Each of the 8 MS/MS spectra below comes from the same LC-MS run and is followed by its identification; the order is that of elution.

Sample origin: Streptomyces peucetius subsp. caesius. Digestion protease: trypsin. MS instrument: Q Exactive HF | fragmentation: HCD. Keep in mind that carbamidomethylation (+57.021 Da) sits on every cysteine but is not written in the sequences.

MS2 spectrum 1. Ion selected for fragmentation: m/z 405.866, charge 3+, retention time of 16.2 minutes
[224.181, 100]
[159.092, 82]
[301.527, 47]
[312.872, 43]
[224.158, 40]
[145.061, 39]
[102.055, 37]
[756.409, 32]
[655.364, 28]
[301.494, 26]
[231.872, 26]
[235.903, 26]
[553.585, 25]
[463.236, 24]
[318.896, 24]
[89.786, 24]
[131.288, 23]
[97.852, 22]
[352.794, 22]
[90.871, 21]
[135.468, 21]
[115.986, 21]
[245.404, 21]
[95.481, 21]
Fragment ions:
y6 655.364
y7 756.409
b2 145.061
y8-NH3 2+ 463.236
immonium E 102.055
immonium W 159.092
Putative peptide: SGEWTGHTGKR (confidence 90%)
PTMs: none

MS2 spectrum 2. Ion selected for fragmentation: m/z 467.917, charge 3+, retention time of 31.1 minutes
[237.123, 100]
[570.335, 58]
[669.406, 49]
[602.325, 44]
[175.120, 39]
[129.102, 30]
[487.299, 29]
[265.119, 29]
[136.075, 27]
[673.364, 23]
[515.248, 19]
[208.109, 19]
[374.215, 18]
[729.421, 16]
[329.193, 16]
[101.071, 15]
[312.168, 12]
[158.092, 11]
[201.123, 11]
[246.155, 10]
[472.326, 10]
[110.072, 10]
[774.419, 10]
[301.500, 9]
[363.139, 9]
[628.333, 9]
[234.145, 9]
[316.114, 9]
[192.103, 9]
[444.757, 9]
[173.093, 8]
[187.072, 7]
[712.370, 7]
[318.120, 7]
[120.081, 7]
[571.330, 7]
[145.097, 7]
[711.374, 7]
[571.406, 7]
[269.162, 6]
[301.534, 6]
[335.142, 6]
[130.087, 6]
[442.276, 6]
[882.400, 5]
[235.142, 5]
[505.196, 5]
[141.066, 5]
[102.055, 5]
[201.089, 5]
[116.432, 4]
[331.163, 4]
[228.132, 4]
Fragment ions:
y1 175.120
y2 246.155
y3 374.215
y4 487.299
y5 602.325
y6 673.364
y7 774.419
b5 515.248
b6 628.333
y1-NH3 158.092
b7-H2O 711.374
ADE internal 316.114
immonium Q 101.071
immonium E 102.055
Putative peptide: KADEALTADLQAR (confidence 99%)
PTMs: none

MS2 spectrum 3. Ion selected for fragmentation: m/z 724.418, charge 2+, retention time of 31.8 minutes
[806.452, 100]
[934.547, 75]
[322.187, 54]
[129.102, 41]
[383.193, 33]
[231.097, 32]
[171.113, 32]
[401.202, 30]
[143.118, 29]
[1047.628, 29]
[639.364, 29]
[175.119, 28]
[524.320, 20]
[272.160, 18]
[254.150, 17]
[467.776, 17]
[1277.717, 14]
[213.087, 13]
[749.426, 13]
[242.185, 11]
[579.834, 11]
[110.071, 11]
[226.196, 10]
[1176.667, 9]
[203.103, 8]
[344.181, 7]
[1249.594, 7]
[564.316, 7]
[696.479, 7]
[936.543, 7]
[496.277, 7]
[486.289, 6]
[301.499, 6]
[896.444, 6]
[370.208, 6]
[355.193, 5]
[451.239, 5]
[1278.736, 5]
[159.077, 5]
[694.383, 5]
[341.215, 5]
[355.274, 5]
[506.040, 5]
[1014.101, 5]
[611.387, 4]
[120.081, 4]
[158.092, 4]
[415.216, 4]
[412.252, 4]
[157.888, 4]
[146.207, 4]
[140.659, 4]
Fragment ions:
y1 175.119
y2 322.187
y4 564.316
y6 749.426
y7 806.452
y8 934.547
y8 2+ 467.776
y9 1047.628
y9 2+ 524.320
y10 1176.667
y11 1277.717
y11 2+ 639.364
b2 171.113
b3 272.160
b4 401.202
y1-NH3 158.092
y10-H2O 2+ 579.834
b3-H2O 254.150
b4-H2O 383.193
b5-H2O 496.277
a2 143.118
TE-CO internal 203.103
TE-H2O internal 213.087
TE internal 231.097
IK internal 242.185
TEI internal 344.181
immonium F 120.081
Putative peptide: AVTEIKGGKIEFR (confidence 99%)
PTMs: none

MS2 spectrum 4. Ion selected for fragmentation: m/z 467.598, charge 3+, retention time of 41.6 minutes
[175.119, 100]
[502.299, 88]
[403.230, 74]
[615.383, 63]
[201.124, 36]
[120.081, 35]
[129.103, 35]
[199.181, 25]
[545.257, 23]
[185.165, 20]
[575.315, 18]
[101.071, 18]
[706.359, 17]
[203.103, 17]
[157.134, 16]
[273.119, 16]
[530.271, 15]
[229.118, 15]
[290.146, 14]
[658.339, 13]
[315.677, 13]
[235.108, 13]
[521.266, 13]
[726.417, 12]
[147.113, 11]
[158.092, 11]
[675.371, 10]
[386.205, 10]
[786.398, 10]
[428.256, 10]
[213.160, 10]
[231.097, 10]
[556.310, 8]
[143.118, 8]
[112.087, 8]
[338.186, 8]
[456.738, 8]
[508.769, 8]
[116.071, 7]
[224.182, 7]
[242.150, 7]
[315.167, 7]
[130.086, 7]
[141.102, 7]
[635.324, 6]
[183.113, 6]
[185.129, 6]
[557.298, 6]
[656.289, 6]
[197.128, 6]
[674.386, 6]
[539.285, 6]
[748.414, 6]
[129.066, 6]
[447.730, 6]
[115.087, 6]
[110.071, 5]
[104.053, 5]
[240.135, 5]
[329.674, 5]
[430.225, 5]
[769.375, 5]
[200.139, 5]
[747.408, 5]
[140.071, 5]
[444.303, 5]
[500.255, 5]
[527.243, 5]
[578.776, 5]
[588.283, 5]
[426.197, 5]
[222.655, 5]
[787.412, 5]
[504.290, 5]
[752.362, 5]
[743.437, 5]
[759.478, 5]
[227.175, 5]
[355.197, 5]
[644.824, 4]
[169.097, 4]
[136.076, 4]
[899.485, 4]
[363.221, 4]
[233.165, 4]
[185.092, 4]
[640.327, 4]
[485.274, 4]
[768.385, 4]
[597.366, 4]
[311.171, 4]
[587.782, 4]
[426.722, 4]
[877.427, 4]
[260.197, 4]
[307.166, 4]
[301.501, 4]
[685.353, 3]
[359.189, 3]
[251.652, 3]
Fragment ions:
y1 175.119
y2 290.146
y3 403.230
y4 502.299
y4 2+ 251.652
y5 615.383
y6 743.437
b2 231.097
b3 359.189
b4 430.225
b5 545.257
b6 658.339
b6 2+ 329.674
b7 786.398
b8 899.485
y1-NH3 158.092
y2-NH3 273.119
y3-NH3 386.205
y4-NH3 485.274
y5-H2O 597.366
y6-NH3 726.417
y6-H2O 2+ 363.221
b5-H2O 527.243
b6-H2O 640.327
b7-H2O 768.385
b7-NH3 769.375
a2 203.103
LV-CO internal 185.165
KA internal 200.139
DL-CO internal 201.124
LV internal 213.160
DL internal 229.118
LQ internal 242.150
KAD internal 315.167
immonium Q 101.071
immonium R-NH3 112.087
Putative peptide: TEKADLQLVLDR (confidence 99%)
PTMs: none

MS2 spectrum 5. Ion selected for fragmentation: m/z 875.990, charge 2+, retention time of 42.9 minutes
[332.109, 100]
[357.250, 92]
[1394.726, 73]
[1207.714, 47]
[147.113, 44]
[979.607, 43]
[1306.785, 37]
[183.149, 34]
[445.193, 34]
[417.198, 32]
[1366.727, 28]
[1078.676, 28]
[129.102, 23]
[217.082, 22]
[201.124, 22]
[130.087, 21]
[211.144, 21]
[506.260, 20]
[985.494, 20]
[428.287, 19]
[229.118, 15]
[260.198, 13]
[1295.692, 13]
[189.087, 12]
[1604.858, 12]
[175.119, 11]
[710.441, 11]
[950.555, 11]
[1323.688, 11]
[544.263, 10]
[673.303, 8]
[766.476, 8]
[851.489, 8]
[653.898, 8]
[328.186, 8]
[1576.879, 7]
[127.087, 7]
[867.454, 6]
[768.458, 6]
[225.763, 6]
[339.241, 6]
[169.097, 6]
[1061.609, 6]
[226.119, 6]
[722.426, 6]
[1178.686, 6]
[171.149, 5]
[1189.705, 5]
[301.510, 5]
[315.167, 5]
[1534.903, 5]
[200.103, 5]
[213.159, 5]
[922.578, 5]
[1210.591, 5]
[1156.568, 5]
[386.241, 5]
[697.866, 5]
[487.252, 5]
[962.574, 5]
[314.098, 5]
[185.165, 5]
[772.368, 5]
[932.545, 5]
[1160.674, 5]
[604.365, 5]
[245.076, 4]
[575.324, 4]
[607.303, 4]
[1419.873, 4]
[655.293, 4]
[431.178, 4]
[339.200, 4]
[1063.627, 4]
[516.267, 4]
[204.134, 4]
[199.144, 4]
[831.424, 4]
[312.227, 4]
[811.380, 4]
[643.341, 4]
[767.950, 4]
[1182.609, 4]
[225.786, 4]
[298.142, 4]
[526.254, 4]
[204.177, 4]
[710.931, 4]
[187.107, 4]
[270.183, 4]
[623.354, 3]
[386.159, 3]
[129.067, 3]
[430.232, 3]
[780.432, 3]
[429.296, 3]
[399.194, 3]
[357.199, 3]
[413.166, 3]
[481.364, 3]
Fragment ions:
y1 147.113
y2 260.198
y3 357.250
y4 428.287
y7 766.476
y8 922.578
y9 979.607
y10 1078.676
y11 1207.714
y11 2+ 604.365
y12 1306.785
y12 2+ 653.898
y13 1419.873
y13 2+ 710.441
y14 1534.903
y14 2+ 767.950
b2 217.082
b3 332.109
b4 445.193
b5 544.263
b6 673.303
b7 772.368
b9 985.494
b12 1323.688
b13 1394.726
b13 2+ 697.866
b15 1604.858
y1-H2O 129.102
y1-NH3 130.087
y3-H2O 339.241
y9-NH3 962.574
y11-H2O 1189.705
b3-H2O 314.098
b5-H2O 526.254
b6-H2O 655.293
b8-H2O 811.380
a2 189.087
a4 417.198
a5 516.267
a12 1295.692
a13 1366.727
a15 1576.879
AP internal 169.097
PI-CO internal 183.149
IV-CO internal 185.165
DI-CO internal 201.124
PI internal 211.144
IV internal 213.159
PQ internal 226.119
DI internal 229.118
ED internal 245.076
DIV internal 328.186
PQL internal 339.200
y14 2+ isotope 768.458
Putative peptide: SEDIVEVGRPQLAPIK (confidence 99%)
PTMs: none

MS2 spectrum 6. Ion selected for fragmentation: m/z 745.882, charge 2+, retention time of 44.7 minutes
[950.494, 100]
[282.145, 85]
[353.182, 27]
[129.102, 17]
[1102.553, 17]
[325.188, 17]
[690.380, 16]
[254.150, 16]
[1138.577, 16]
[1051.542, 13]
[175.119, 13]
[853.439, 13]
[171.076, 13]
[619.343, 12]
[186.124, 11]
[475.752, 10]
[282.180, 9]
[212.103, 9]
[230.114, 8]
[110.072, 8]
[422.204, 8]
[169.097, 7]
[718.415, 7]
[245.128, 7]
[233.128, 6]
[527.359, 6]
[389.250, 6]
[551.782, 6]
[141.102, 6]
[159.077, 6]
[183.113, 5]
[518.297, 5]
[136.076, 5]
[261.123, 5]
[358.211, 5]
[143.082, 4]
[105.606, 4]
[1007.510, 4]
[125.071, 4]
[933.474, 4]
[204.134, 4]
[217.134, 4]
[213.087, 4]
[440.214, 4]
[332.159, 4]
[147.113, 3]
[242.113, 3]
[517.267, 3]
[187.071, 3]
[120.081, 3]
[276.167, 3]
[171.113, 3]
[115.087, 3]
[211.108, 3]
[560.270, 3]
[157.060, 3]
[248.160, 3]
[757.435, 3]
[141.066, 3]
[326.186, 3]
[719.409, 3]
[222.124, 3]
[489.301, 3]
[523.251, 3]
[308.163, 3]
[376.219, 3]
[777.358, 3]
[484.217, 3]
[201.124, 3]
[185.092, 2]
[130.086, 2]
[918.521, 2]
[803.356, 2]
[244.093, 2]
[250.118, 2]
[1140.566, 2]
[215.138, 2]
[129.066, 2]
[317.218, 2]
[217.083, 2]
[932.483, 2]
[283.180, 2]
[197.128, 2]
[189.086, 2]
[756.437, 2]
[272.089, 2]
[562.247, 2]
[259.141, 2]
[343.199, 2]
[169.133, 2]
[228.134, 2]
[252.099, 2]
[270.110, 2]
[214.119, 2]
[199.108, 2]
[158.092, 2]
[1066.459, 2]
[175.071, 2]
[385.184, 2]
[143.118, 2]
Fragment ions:
y1 175.119
y2 276.167
y3 389.250
y4 518.297
y5 619.343
y6 690.380
y7 853.439
y8 950.494
y8 2+ 475.752
y9 1051.542
y10 1138.577
b2 211.108
b3 282.145
b4 353.182
b5 440.214
y1-NH3 158.092
y2-NH3 259.141
y8-H2O 932.483
y8-NH3 933.474
y9-H2O 2+ 517.267
b5-H2O 422.204
b6-H2O 523.251
a2 183.113
a3 254.150
a4 325.188
AA-CO internal 115.087
AS-H2O internal 141.066
AA internal 143.082
VA-CO internal 143.118
AS internal 159.077
ST-H2O internal 171.076
VA internal 171.113
ST internal 189.086
LT-H2O internal 197.128
TP internal 199.108
AAS-H2O internal 212.103
LT internal 215.138
AAS internal 230.114
PY-CO internal 233.128
PY internal 261.123
PYA internal 332.159
PYATE internal 562.247
immonium Y 136.076
Putative peptide: [Gln->pyro-Glu]-QVAASTPYATELTR (confidence 99%)
PTMs: cyclisation to pyroglutamate on the N-terminus

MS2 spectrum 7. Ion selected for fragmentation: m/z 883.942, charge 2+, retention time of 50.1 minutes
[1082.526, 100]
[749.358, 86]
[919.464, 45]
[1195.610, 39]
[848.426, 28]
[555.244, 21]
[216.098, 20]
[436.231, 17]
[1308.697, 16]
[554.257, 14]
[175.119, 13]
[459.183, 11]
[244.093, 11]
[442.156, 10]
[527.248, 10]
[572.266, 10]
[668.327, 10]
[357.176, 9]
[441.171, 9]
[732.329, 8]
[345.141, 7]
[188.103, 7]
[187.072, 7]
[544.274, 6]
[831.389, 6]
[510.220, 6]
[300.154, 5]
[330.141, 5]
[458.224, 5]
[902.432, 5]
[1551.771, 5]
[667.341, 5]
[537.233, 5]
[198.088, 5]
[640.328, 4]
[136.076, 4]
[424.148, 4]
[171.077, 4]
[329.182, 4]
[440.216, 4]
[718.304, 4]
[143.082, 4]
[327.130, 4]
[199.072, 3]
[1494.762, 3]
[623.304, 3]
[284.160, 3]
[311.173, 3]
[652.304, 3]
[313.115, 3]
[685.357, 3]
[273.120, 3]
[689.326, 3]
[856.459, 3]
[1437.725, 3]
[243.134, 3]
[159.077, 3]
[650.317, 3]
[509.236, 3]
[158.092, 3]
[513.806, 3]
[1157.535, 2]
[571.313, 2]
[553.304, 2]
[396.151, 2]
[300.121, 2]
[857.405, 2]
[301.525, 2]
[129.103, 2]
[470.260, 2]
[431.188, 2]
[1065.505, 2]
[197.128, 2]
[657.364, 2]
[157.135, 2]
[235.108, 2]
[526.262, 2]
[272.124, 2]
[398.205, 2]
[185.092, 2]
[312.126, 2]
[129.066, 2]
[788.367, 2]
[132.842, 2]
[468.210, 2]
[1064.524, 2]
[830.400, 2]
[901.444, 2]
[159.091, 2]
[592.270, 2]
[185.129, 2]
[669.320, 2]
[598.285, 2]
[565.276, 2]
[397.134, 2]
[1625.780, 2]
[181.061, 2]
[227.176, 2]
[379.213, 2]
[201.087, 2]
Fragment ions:
y1 175.119
y3 379.213
y4 436.231
y5 565.276
y6 652.304
y7 749.358
y10 1082.526
y11 1195.610
y12 1308.697
y13 1437.725
y14 1494.762
y15 1551.771
b2 216.098
b3 273.120
b4 330.141
b5 459.183
b6 572.266
b7 685.357
b8 848.426
b9 919.464
y1-NH3 158.092
y7-NH3 732.329
y10-H2O 1064.524
y10-NH3 1065.505
b2-H2O 198.088
b2-NH3 199.072
b4-H2O 312.126
b4-NH3 313.115
b5-H2O 441.171
b5-NH3 442.156
b6-H2O 554.257
b6-NH3 555.244
b7-H2O 667.341
b7-NH3 668.327
b8-H2O 830.400
b8-NH3 831.389
b9-H2O 901.444
b9-NH3 902.432
a2 188.103
a5 431.188
a6 544.274
TG internal 159.077
PS internal 185.092
GE internal 187.072
VP internal 197.128
LI internal 227.176
YA internal 235.108
EL internal 243.134
GGE internal 244.093
VPS internal 284.160
GEL internal 300.154
TGGE internal 345.141
GGEL internal 357.176
immonium Y 136.076
Putative peptide: NTGGELIYAVPSEGGFR (confidence 99%)
PTMs: none

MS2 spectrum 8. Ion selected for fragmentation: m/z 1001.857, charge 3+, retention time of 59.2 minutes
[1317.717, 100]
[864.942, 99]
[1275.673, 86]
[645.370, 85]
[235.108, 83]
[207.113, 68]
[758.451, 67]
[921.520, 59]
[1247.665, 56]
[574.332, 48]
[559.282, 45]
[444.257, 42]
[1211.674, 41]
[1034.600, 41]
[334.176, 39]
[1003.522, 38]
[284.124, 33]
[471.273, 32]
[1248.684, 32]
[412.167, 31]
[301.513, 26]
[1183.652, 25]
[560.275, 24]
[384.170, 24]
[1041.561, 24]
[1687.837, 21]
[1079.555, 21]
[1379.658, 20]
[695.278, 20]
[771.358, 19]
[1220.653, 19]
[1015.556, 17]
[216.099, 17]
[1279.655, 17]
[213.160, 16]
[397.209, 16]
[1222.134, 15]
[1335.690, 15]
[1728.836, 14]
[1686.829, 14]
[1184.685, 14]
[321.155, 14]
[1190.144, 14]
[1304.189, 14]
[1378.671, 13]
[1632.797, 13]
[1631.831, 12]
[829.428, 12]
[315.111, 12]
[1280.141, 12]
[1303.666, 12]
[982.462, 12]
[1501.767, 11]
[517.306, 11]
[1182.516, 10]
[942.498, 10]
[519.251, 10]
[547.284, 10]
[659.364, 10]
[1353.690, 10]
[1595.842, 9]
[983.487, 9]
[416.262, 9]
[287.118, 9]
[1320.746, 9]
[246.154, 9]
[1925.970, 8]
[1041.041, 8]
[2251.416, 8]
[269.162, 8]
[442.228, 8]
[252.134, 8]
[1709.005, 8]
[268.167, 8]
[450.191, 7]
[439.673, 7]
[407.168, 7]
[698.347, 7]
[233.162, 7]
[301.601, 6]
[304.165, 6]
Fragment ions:
y2 246.154
y4 416.262
y5 517.306
y6 574.332
y7 645.370
y8 758.451
y9 921.520
y10 1034.600
y12 1220.653
y13 1317.717
y13 2+ 659.364
y16 1631.831
y17 2+ 864.942
y20 2+ 1041.041
y25 2+ 1335.690
b2 235.108
b3 334.176
b9 1079.555
b11 1275.673
b15 1686.829
b9-CH4SO 1015.556
b11-CH4SO 1211.674
a2 207.113
VL internal 213.160
GTG internal 216.099
PPG internal 252.134
PGE internal 284.124
PGC internal 315.111
PGEL internal 397.209
PPGC internal 412.167
PGELY internal 560.275
b15 isotope 1687.837
Putative peptide: AYVLDTM[Oxidation]LRPVPPGCPGELYIAGTGLAR (confidence 99%)
PTMs: oxidation on M7